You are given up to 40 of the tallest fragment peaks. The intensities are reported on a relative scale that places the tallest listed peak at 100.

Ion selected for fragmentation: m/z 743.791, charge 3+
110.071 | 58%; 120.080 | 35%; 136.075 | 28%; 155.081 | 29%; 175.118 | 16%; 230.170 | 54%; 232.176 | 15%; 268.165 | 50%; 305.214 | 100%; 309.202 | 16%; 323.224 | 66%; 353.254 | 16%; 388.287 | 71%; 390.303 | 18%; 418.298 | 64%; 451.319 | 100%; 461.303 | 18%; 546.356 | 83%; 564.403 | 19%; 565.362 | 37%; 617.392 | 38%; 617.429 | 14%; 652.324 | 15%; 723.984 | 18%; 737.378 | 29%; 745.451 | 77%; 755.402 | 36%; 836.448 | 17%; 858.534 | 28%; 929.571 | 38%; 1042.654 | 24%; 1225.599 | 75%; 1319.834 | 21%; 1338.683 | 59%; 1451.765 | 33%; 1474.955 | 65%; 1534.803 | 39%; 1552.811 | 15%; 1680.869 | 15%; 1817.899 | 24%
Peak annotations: 755.402 [y8]; 418.298 [b1]; 546.356 [b2]; 617.392 [b3]; 745.451 [b4]; 858.534 [b5]; 929.571 [b6]; 1042.654 [b7]; 1474.955 [b8]; 390.303 [a1]; 268.165 [PGL internal]; 617.429 [ALK[+304.2071] internal]; 305.214 [intact tag]
Putative peptide: [+304.2071]-IQAQLALK[+304.2071]PGLIGNAN
Match probability: 0.99
Modified residues: a TMTpro tag on the N-terminus and a TMTpro tag on K8
Elemental formula: C88[13C]14H175N23[15N]4O27
Calculated mass: 2228.3502 Da
Share of listed intensity explained: 40%
Precursor neutral mass: 2228.351 Da

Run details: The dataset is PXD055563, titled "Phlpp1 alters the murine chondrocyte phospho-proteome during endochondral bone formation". This sample is of Mus musculus origin. Experimental condition: material: chondrocytes; extract: total protein (unenriched); fraction: 09. Proteins were subjected to digestion with trypsin. The instrument in this experiment was Orbitrap Fusion Lumos.